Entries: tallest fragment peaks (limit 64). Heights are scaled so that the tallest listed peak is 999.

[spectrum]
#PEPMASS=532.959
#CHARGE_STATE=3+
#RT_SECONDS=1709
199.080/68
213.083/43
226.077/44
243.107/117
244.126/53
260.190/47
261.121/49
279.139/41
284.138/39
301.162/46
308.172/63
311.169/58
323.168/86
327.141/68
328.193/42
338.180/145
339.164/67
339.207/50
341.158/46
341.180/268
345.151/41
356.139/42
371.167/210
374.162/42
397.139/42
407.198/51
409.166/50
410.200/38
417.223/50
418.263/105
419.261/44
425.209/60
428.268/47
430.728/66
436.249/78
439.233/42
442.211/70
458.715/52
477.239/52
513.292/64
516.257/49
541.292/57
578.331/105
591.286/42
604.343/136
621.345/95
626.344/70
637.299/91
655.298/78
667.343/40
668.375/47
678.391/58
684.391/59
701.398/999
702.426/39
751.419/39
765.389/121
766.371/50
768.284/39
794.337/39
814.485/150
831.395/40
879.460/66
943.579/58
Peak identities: y4 = 418.263; y5 +W = 604.343; y6 +P = 701.398; y7 +I = 814.485; y11++ = 621.345; b2 +QN = 243.107; b6 = 655.298; b3-H2O = 338.180; b3-NH3 = 339.164; b4-H2O = 425.209; b6-H2O = 637.299; b7-H2O = 765.389; b7-NH3 = 766.371; b8-NH3 = 879.460; a3 = 328.193; internal-DK = 244.126; internal-PW = 284.138; internal-PDK = 341.180; internal-PWS = 371.167
Leading candidate: QNISPDKIPWSALK
ID confidence: high
Modified residues: none | Theoretical neutral mass: 1595.8671 Da | Explained intensity: 55% | Source protein: Cytoplasmic dynein 1 heavy chain 1 (Dync1h1, Q9JHU4) | Position in protein: 4229-4242 | Organism: Mus musculus | Order not shown by the fragments: Q1-N2, S4-D6, S11-K14

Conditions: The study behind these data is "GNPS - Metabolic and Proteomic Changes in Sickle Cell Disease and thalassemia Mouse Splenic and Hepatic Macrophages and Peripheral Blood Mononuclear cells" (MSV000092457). The sample was sourced from Mus musculus. The study asks how macrophage metabolism and proteome are reprogrammed in two mouse models of beta-globin disorders: Berkeley sickle cell mice (Berk-ss) and beta-thalassemia mice (Hbbth3/+). Both are compared with background C57BL6/J mice. Spleen macrophages, liver macrophages and peripheral blood mononuclear cells were profiled by metabolomics and proteomics. Conditions of this sample: material: spleen macrophages; health: beta-thalassemia; genotype: Hbbth3/+ (heterozygous beta1/beta2 globin deletion). Peptides were produced with trypsin as the protease. Analysis was carried out on timsTOF Pro 2.